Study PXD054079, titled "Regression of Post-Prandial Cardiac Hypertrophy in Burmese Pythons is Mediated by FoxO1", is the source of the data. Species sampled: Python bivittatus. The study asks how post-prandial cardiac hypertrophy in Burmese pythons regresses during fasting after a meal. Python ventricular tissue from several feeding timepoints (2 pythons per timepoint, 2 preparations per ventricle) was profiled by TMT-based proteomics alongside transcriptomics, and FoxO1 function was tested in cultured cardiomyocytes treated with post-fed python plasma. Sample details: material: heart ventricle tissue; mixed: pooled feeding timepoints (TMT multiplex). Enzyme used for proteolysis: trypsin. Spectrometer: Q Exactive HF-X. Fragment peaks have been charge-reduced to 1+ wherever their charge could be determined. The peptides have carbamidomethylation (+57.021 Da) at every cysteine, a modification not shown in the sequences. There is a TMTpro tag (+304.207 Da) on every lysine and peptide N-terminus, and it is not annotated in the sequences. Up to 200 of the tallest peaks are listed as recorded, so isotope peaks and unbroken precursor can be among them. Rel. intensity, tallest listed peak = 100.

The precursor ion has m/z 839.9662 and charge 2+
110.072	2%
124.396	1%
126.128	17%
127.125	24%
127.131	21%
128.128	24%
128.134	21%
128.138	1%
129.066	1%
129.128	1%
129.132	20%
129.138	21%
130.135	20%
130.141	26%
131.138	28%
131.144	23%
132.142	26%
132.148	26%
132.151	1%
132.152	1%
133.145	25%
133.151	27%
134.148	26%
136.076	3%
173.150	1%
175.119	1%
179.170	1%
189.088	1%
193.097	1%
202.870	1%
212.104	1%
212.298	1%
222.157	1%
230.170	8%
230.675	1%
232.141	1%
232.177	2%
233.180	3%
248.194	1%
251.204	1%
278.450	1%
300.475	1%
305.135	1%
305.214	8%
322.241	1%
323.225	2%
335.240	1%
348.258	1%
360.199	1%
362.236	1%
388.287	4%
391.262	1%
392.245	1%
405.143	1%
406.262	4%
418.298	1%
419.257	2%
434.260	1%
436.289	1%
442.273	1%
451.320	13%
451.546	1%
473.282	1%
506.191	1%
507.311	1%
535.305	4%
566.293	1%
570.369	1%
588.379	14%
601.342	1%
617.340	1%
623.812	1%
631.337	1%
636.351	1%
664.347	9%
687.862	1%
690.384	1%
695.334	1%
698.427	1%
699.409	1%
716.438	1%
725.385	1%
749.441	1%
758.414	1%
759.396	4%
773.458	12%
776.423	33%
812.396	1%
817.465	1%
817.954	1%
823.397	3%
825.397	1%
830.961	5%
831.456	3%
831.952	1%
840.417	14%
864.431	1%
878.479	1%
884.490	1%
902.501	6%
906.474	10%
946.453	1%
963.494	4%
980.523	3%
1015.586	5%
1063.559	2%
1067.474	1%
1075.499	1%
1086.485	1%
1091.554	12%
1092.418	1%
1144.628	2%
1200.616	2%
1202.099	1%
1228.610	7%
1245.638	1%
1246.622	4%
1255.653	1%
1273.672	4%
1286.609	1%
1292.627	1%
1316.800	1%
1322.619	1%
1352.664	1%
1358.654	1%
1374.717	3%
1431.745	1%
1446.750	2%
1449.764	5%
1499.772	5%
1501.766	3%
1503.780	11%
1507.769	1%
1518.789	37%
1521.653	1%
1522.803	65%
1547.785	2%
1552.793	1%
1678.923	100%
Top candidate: TEELEGQHK
Certainty: 0.99
Modifications: only the fixed ones; Calculated monoisotopic mass: 1677.9183 Da; Precursor error: -0.3 ppm; Share of listed intensity explained: 70%; Cleavages seen: 8 of 8; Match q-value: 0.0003; Protein match: Early endosome antigen 1 (EEA1, A0A9F5MV58); Location: 788-796; Species: Python bivittatus
Peak labels: 451.320 -> y1; 588.379 -> y2; 716.438 -> y3; 773.458 -> y4; 902.501 -> y5; 1015.586 -> y6; 1144.628 -> y7; 1273.672 -> y8; 406.262 -> b1; 535.305 -> b2; 664.347 -> b3; 906.474 -> b5; 963.494 -> b6; 1091.554 -> b7; 1228.610 -> b8; 570.369 -> y2-H2O; 698.427 -> y3-H2O; 699.409 -> y3-NH3; 884.490 -> y5-H2O; 1255.653 -> y8-H2O; 507.311 -> a2; 636.351 -> a3; 878.479 -> a5; 1063.559 -> a7; 1200.616 -> a8; 830.961 -> p-H2O^2; 1678.923 -> p; 110.072 -> imm. H; 305.214 -> cleaved tag; 126.128 -> reporter ion; 127.125 -> reporter ion; 127.131 -> reporter ion; 128.128 -> reporter ion; 128.134 -> reporter ion; 128.138 -> reporter ion; 129.128 -> reporter ion; 129.132 -> reporter ion; 129.138 -> reporter ion; 130.135 -> reporter ion; 130.141 -> reporter ion; 131.138 -> reporter ion; 131.144 -> reporter ion; 132.142 -> reporter ion; 132.148 -> reporter ion; 132.151 -> reporter ion; 132.152 -> reporter ion; 133.145 -> reporter ion; 133.151 -> reporter ion; 134.148 -> reporter ion; 831.456 -> p-H2O^2 iso1; 831.952 -> p-H2O^2 iso2